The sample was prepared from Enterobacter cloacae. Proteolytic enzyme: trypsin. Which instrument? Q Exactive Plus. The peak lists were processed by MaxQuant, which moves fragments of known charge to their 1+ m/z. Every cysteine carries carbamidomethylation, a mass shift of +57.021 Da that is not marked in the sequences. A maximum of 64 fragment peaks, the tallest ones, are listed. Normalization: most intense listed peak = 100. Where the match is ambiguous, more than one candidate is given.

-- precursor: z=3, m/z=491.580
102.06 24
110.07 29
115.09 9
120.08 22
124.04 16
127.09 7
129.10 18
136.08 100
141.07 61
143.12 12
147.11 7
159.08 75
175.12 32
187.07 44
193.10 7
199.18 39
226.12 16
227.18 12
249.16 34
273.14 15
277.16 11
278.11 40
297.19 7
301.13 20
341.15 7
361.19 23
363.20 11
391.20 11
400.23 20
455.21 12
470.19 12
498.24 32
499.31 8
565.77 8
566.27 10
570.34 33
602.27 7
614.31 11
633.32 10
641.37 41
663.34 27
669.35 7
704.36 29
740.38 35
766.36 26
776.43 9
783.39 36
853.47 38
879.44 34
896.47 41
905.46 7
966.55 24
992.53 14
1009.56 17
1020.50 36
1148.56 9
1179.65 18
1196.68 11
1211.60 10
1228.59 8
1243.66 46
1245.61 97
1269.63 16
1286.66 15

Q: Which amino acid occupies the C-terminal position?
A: That is arginine (R).

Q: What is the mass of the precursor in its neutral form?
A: The neutral mass is 1471.718 Da, from (m/z − 1.00728) × 3.

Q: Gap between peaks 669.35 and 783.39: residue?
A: A residue mass of 114.04, that of asparagine (N), matches the observed gap of 114.04.

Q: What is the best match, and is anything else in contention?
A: GEGGYLLNK[+43.0058]HGER
Assignment confidence: 90%
Alternative assignments: -

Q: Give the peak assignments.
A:
- imm. E, 102.06
- imm. H, 110.07
- imm. Y, 136.08
- a2, 159.08
- y1, 175.12
- b2, 187.07
- int. GGY, 278.11
- y3, 361.19
- int. GGYL, 391.20
- y4, 498.24
- y5, 669.35
- y6-NH3, 766.36
- y6, 783.39
- y7-NH3, 879.44
- y7, 896.47
- y8-NH3, 992.53
- y8, 1009.56
- y11-NH3, 1269.63
- y11, 1286.66

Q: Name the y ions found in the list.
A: y1, y3, y4, y5, y6, y7, y8 and y11.

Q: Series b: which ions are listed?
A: b2.